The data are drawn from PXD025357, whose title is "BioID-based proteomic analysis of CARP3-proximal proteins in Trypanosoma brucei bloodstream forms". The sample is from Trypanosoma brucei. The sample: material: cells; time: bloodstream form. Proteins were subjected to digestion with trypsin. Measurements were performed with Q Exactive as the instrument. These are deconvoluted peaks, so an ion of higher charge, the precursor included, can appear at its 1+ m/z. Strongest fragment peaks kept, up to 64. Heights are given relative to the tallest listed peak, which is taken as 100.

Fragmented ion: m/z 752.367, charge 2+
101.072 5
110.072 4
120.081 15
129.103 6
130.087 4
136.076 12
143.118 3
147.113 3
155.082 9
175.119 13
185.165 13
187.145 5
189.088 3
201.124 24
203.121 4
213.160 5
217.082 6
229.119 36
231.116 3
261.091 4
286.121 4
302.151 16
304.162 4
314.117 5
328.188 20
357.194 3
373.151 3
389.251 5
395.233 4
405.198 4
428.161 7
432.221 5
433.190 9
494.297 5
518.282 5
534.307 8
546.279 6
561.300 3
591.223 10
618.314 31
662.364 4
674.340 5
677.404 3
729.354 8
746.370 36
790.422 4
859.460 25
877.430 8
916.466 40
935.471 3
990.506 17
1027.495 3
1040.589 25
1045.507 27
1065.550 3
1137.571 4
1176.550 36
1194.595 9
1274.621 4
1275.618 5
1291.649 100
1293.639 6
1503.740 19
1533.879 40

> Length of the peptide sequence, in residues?
It contains 12 residues.

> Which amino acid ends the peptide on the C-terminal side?
Arginine (R)

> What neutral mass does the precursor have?
Subtract 1.00728 from the m/z and multiply the result by 2: 1502.719 Da.

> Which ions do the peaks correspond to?
175.119,y(1)
304.162,y(2)
432.221,y(3)
916.466,y(7)
1045.507,y(8)
1176.550,y(9)
1275.618,y(10)
229.119,b(2)
328.188,b(3)
1027.495,y(8)-18
201.124,a(2)
1503.740,parent
101.072,imm. Q

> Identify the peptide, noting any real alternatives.
DLVMEGIQWQER
P(correct): 0.99
Other candidates: none